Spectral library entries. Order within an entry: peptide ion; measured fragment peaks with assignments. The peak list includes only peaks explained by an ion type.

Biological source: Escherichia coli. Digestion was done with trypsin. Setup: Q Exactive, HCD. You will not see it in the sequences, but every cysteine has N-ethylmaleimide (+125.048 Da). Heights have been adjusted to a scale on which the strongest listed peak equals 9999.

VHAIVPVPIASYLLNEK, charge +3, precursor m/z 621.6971
110.072; 780 [imm. H]
129.103; 848 [y1-18]
136.076; 1164 [imm. Y]
183.149; 5800 [int PI-28]
211.144; 1566 [int PI]
237.135; 1407 [b2]
282.182; 1038 [int PIA]
308.173; 1466 [b3]
390.197; 995 [y3]
421.255; 3444 [b4]
503.284; 861 [y4]
520.326; 9999 [b5]
616.363; 1339 [y5]
716.444; 3925 [b7]
866.469; 963 [y7]
937.497; 3237 [y8]
Match probability: 99%

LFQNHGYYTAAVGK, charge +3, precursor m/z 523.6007
101.072; 791 [imm. Q]
110.072; 2010 [imm. H]
120.081; 9999 [imm. F]
129.102; 4065 [y1-18]
130.086; 2143 [y1-17]
136.076; 2571 [imm. Y]
143.118; 8935 [int AV-28]
147.113; 2793 [y1]
171.113; 1797 [int AV]
186.124; 1484 [y2-18]
195.090; 650 [int HG]
204.134; 5707 [y2]
228.134; 828 [int AVG]
233.165; 4526 [a2]
244.129; 602 [int TAA]
252.110; 610 [int NH]
261.159; 540 [b2]
276.134; 673 [int FQ]
303.202; 2273 [y3]
374.239; 1081 [y4]
380.167; 266 [int QNH]
445.277; 859 [y5]
546.326; 836 [y6]
709.389; 650 [y7]
872.453; 295 [y8]
929.477; 1195 [y9]
1006.428; 269 [b8-17]
1066.526; 715 [y10]
Match probability: 99%